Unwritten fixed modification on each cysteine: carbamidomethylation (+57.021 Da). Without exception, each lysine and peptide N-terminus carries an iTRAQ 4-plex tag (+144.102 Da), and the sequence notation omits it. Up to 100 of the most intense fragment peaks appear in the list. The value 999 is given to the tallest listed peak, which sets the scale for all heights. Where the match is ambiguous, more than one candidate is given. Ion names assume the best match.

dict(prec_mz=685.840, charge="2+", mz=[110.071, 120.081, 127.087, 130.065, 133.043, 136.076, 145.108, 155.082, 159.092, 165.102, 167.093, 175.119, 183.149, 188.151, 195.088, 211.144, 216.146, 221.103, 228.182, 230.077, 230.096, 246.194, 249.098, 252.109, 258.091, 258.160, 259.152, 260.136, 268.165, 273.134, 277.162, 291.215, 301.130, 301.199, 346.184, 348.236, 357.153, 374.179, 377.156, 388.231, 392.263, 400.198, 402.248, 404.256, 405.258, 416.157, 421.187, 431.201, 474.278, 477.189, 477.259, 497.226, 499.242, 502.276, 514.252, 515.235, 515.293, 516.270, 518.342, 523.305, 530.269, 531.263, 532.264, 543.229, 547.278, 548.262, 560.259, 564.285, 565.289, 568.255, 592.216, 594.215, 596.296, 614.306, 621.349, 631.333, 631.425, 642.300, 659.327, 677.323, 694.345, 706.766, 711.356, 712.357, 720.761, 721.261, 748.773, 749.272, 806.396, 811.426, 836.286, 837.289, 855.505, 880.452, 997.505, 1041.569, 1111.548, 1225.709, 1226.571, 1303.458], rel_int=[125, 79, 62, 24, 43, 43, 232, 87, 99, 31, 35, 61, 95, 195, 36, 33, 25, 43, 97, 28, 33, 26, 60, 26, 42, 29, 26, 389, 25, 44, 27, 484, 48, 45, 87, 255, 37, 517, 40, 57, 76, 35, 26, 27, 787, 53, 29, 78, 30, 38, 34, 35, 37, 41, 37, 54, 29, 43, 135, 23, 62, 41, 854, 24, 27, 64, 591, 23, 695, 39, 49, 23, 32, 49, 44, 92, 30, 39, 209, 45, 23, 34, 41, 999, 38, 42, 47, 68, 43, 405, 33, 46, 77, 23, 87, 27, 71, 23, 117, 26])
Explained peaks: y1 at 291.215, y2 at 348.236, y3 at 405.258, y4 at 565.289, y5 at 712.357, y6 at 811.426, y7 at 997.505, y8 at 1111.548, b1 at 260.136, b2 at 374.179, b3 at 560.259, b4 at 659.327, b5 at 806.396, y3-NH3 at 388.231, y4-H2O at 547.278, y4-NH3 at 548.262, b2-NH3 at 357.153, b3-NH3 at 543.229, b4-NH3 at 642.300, a2 at 346.184, a3 at 532.264, a4 at 631.333, precursor-NH3 2+ at 677.323, NW-CO internal at 273.134, NW internal at 301.130, NWV internal at 400.198, Imm-F at 120.081, Imm-C(cam) at 133.043, Imm-W at 159.092, tag ion at 145.108
Assignment: DNWVFCGGK (secure)
PTMs: only the fixed ones | Elemental formula: C56[13C]6H91N15[15N]2O16S | Calculated monoisotopic mass: 1369.6692 Da | Matched intensity: 69% | Bond coverage: 8 of 8 | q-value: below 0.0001 | Protein: Protein FAM3C (Fam3c, Q91VU0) | Residues: 180-188 | Observed mass: 1369.665 Da

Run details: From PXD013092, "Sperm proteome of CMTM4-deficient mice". Derived from Mus musculus. The sample: material: sperm; itraq mix: Cmtm4 knockout and wild type. Protein digestion was performed with trypsin. Data acquired on Q Exactive.